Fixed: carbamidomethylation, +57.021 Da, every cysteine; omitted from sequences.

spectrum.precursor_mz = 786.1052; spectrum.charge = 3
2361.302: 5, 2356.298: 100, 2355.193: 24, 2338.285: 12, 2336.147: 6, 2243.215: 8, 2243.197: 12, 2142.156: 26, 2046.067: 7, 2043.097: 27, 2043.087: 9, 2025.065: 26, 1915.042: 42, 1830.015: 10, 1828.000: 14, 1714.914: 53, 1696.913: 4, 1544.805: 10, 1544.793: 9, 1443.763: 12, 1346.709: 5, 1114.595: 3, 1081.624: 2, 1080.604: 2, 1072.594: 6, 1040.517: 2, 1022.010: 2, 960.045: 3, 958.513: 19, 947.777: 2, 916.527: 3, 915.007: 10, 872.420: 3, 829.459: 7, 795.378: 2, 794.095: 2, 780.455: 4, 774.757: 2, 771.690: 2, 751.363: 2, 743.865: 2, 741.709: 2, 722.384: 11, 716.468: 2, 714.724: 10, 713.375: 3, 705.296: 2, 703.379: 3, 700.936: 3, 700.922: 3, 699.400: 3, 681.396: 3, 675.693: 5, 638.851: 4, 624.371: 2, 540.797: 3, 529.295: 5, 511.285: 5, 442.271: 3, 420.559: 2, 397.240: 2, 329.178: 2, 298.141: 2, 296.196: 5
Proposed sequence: ITVQSIGLTPHEPLESHIEKK
P(correct): 99%
Protein match: Ribosome-associated translation inhibitor RaiA (D1631_17150, A0A3M7L9B3)
Protein's organism: Chryseobacterium nematophagum
Marked peaks: 296.196 b3-H2O; 442.271 b4; 511.285 b5-H2O; 529.295 b5; 624.371 b6-H2O; 638.851 b12^2; 681.396 b7-H2O; 699.400 b7; 713.375 y12-H2O^2; 714.724 y19^3; 722.384 y12^2; 829.459 y14^2; 1080.604 y9; 1346.709 y11; 1443.763 y12; 1544.805 y13; 1696.913 y15-H2O; 1714.914 y15; 1828.000 y16; 1915.042 y17; 2025.065 y18-H2O; 2043.087 y18; 2142.156 y19; 2243.197 y20; 2356.298 p

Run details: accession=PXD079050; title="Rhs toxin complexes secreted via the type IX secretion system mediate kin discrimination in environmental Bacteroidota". Sample from Chryseobacterium nematophagum. Conditions of this sample: material: culture supernatant (secreted proteins); genotype: wild type; time: overnight culture; extract: TCA precipitation. Proteins were digested with trypsin. Run on timsTOF HT.